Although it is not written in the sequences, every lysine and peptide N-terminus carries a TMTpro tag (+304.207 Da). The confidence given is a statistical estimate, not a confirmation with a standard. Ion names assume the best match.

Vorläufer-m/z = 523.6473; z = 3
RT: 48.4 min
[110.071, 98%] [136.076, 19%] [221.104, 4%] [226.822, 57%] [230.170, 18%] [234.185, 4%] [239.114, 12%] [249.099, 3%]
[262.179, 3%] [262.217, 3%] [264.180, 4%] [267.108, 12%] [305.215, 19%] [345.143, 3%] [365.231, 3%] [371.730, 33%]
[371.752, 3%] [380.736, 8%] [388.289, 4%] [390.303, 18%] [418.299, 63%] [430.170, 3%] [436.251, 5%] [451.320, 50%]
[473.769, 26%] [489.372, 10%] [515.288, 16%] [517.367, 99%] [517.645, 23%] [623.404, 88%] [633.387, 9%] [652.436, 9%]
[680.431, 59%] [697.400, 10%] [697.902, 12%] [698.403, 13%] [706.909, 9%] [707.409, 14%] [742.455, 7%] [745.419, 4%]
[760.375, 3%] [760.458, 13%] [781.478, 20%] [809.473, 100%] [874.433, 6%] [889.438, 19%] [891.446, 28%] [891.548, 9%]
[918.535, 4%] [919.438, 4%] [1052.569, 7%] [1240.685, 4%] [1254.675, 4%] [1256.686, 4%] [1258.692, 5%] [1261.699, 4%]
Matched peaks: 451.32 y1, 623.40 y3, 760.46 y4, 380.74 y4++, 1052.57 y6, 418.30 b1, 517.37 b2, 680.43 b3, 809.47 b4, 473.77 b5++, 742.46 y4-H2O, 371.73 y4-H2O++, 436.25 y5-H2O++, 515.29 b6-H2O++, 390.30 a1, 489.37 a2, 652.44 a3, 781.48 a4, 517.65 prec-H2O+++, 221.10 internal HT-H2O, 239.11 internal HT, 249.10 internal EH-H2O, 267.11 internal EH, 430.17 internal YEH, 110.07 imm. H, 136.08 imm. Y, 305.22 tag ion
Best candidate: LVYEHTAK
Probability: 0.99
Chemical formula: C60[13C]14H119N13[15N]4O19
Calculated monoisotopic mass: 1567.9219 Da
Precursor error: -1.2 ppm
Explained intensity: 76%
Cleavages seen: 6 of 7
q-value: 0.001
Order not shown by the fragments: T6-A7

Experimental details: Protein digestion was performed with trypsin. Measurements were performed with Orbitrap Fusion Lumos as the instrument.